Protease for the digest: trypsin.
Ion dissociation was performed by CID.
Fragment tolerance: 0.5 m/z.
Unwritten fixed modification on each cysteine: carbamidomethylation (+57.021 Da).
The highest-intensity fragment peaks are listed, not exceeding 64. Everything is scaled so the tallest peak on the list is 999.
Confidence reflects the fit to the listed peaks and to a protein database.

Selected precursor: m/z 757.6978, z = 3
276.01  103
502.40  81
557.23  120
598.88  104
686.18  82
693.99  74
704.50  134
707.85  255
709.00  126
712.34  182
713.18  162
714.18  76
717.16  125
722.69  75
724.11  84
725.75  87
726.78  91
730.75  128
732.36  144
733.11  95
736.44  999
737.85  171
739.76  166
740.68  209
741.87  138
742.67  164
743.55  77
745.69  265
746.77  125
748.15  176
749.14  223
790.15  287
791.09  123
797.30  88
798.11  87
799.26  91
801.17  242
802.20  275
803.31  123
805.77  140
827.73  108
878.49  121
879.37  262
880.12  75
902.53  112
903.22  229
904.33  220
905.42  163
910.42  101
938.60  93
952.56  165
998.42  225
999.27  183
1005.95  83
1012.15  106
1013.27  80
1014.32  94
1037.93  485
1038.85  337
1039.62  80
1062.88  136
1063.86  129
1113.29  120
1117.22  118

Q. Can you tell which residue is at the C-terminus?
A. K, lysine.

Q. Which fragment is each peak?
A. 276.01 = y2, 557.23 = y9^2+, 749.14 = b7, 790.15 = y6, 791.09 = y6 isotope, 797.30 = y13^2+, 903.22 = y7, 952.56 = y15^2+, 998.42 = b17^2+ or y8-H2O, 1037.93 = y17^2+, 1062.88 = b18^2+, 1113.29 = y9

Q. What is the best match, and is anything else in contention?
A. PVGNFYAFDM(+15.99)PLLYVHDEK
Chance of being right: 99%

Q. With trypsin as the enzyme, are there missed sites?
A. None were missed.